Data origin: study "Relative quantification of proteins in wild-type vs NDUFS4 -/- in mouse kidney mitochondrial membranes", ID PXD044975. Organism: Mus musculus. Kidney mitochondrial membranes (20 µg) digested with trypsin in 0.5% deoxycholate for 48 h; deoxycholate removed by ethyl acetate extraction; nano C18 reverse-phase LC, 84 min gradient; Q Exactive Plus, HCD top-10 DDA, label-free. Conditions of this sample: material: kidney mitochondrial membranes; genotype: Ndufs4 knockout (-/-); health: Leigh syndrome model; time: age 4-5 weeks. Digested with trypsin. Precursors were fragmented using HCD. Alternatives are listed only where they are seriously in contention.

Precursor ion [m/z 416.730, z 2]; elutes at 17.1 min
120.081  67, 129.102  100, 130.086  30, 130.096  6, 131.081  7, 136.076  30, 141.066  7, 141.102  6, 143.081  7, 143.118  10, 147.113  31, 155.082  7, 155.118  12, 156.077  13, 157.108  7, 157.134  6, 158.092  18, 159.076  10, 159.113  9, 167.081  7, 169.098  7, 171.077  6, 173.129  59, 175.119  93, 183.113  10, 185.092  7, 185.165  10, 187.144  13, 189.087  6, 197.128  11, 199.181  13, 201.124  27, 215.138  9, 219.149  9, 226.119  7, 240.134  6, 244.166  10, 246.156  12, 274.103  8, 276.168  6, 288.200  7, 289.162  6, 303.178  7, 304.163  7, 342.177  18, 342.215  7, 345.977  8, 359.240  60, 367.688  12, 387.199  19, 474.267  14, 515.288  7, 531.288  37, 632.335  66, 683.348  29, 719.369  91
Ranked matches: {"ISTGDIAR": "99%"}
Modifications: none; Chemical formula: C34H61N11O13; Calculated monoisotopic mass: 831.4450 Da; Bonds covered: 7 of 7; Protein: Large ribosomal subunit protein uL3m (Mrpl3, Q99N95); Protein positions: 243-250; Species: Mus musculus; Measured neutral mass: 831.445 Da; Order not shown by the fragments: none
Marked peaks:
131.08  int(TG-CO)
141.07  int(TG-H2O)
157.11  y1-H2O+
158.09  y1-NH3+
159.08  int(TG)
171.08  int(ST-H2O)
173.13  a2+
175.12  y1+
183.11  b2-H2O+
189.09  int(ST)
201.12  b2+
246.16  y2+
274.10  int(TGD)
342.22  y3-NH3+
359.24  y3+
474.27  y4+
531.29  y5+
632.34  y6+
719.37  y7+